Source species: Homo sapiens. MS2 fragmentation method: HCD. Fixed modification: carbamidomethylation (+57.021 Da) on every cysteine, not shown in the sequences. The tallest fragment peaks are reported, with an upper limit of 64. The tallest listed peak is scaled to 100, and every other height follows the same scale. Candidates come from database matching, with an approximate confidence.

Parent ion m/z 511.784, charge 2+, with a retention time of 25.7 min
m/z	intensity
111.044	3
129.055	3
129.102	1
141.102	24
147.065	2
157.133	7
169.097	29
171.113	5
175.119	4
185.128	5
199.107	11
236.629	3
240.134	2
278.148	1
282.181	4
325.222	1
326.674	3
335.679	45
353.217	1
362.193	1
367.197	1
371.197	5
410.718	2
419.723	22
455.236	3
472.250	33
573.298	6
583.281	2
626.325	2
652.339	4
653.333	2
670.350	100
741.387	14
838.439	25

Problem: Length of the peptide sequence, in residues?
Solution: The peptide has 10 residues.

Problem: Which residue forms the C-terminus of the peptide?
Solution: The residue is arginine (R).

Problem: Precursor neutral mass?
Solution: From (m/z − 1.00728) × 2 we get 1021.553 Da.

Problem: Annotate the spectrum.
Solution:
ion	m/z
y(6)	670.350
y(6)²⁺	335.679
y(4)	472.250
int. AP	169.097
y(8)	838.439
int. AP-CO	141.102
y(8)²⁺	419.723
y(7)	741.387
int. PT	199.107
a(2)	157.133
y(5)	573.298
int. PT-CO	171.113
b(2)	185.128
y(7)²⁺	371.197
y(1)	175.119
b(3)	282.181
y(6)-H2O	652.339
y(6)-H2O²⁺	326.674
y(8)-H2O²⁺	410.718
int. APA	240.134
b(4)	353.217
int. PAPT	367.197
y(7)-H2O²⁺	362.193
y(5)-H2O²⁺	278.148
a(4)	325.222

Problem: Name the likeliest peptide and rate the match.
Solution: LAPAPTPAER, 99%